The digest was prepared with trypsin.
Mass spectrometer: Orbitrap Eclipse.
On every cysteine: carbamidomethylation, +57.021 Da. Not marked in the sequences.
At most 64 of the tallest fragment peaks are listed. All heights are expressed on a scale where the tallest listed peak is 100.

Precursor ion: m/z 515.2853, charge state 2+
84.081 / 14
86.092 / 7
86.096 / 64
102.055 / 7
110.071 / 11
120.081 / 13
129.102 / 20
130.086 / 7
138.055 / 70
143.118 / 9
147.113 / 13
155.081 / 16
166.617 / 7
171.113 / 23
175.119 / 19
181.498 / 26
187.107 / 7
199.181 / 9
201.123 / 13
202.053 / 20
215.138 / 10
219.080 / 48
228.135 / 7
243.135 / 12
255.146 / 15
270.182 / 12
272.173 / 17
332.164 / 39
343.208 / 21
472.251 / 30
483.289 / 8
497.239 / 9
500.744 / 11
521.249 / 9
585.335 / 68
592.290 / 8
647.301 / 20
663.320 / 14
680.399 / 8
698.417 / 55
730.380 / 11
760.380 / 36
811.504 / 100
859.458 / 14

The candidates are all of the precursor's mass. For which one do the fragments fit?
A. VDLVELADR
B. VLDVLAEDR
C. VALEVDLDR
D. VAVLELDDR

The answer is D.

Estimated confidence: probable
Annotation: 175.119 [y1], 647.301 [y5], 760.380 [y6], 859.458 [y7], 171.113 [b2], 270.182 [b3], 143.118 [a2], 86.096 [imm. L/I], 102.055 [imm. E]